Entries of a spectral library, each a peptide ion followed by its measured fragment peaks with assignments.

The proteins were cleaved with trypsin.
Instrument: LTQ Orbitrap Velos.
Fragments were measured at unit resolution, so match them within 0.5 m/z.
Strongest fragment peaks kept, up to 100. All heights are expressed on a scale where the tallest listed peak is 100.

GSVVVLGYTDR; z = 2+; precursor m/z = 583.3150
226.0 3 b3-H2O
244.0 2
290.0 6 y2
315.1 3 a4
325.1 1
343.1 8 b4
391.1 11 y3
392.0 2 y3 M+1
414.2 2 a5
424.2 5 b5-H2O
442.2 18 b5
443.1 3 b5 M+1
510.3 1
511.2 3 y9++
511.9 1
527.3 4 a6
536.3 1
537.3 17 b6-H2O
538.2 4 b6-H2O M+1
554.2 26 y4
555.3 76 b6
556.2 16 b6 M+1
560.5 1
565.2 5
565.9 2
567.4 1
570.6 2
571.5 1
573.5 2
574.3 23 precursor-H2O++
574.8 7
593.3 2
594.3 5
611.2 100 y5
612.2 43
613.2 5
672.5 2
724.3 31 y6
725.3 10 y6 M+1
757.3 2 b8-H2O
775.3 11 b8
776.3 3 b8 M+1
823.4 19 y7
824.3 8 y7 M+1
858.4 2 b9-H2O
876.4 9 b9
877.3 3 b9 M+1
922.5 8 y8
923.4 3 y8 M+1
991.4 1 b10
Certainty: 99%

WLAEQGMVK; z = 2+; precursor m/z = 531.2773
200.1 2
227.0 1
246.1 2 y2
255.1 11
256.0 2
272.1 25 a2
272.9 3
283.1 3 b2-NH3
300.1 25 b2
301.0 4
371.2 6 b3
372.2 1 b3 M+1
434.2 4 y4
500.3 3 b4
513.2 3
514.2 3
521.6 2
522.7 53 precursor-H2O++
523.2 21 precursor-NH3++
524.0 1
562.3 5 y5
563.2 1 y5 M+1
628.3 2 b5
668.3 2
691.3 12 y6
692.3 3 y6 M+1
762.3 100 y7
763.3 30 y7 M+1
763.9 2
799.3 2
816.3 2 b7
875.4 5 y8
876.4 2 y8 M+1
898.3 3 b8-NH3
899.4 1 b8-NH3 M+1
915.4 4 b8
916.4 1 b8 M+1
930.4 1
Certainty: 99%